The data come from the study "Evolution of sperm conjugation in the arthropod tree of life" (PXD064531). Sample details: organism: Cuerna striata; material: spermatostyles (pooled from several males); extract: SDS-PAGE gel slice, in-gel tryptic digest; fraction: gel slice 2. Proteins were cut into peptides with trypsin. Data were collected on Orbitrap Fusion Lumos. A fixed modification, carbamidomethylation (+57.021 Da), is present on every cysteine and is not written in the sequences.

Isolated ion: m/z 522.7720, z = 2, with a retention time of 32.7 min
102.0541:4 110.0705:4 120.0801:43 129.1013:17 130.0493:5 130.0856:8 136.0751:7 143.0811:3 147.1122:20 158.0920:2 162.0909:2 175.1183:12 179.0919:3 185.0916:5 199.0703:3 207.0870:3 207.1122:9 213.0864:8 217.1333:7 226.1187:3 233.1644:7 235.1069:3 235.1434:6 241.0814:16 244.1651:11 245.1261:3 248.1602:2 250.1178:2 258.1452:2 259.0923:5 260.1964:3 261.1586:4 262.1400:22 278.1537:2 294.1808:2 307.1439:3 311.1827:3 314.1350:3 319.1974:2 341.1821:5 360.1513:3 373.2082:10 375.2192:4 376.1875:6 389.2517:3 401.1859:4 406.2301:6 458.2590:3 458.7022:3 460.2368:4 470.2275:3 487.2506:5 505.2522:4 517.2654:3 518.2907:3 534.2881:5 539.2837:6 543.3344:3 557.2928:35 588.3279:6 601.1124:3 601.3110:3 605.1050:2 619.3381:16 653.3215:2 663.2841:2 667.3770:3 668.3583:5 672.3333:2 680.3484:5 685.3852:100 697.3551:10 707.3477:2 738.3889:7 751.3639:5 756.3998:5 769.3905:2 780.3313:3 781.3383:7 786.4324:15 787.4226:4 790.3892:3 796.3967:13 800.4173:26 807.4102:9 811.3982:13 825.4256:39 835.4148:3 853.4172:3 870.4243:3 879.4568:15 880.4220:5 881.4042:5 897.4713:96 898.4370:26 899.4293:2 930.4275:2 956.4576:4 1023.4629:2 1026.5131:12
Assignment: FPDKPSPEK (99%)
Modifications: none | Chemical formula: C48H73N11O15 | Theoretical neutral mass: 1043.5288 Da | Precursor mass error: +0.7 ppm | Explained intensity: 55% | Bond coverage: 8 of 8 | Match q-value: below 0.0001 | Protein match: Pseudouridine-5'-phosphatase (g.14114, A0A1B6G3U6) | Observed mass: 1043.529 Da
Interpreted peaks:
| m/z | ion |
|---|---|
| 147.1122 | y1 |
| 373.2082 | y3 |
| 460.2368 | y4 |
| 557.2928 | y5 |
| 685.3852 | y6 |
| 800.4173 | y7 |
| 897.4713 | y8 |
| 245.1261 | b2 |
| 360.1513 | b3 |
| 672.3333 | b6 |
| 769.3905 | b7 |
| 898.4370 | b8 |
| 129.1013 | y1-H2O |
| 130.0856 | y1-NH3 |
| 258.1452 | y2-H2O |
| 539.2837 | y5-H2O |
| 667.3770 | y6-H2O |
| 668.3583 | y6-NH3 |
| 879.4568 | y8-H2O |
| 751.3639 | b7-H2O |
| 376.1875 | b7-H2O^2 |
| 880.4220 | b8-H2O |
| 881.4042 | b8-NH3 |
| 217.1333 | a2 |
| 185.0916 | internal-PS |
| 213.0864 | internal-PD |
| 314.1350 | internal-SPE |
| 341.1821 | internal-PDK |
| 102.0541 | Imm-E |
| 120.0801 | Imm-F |
Probable co-eluting peptide: FSNYQSATK (2+), giving b2 235.1069, y2 248.1602, y3 319.1974, y4 406.2301, y5 534.2881, y6 697.3551, y7 811.3982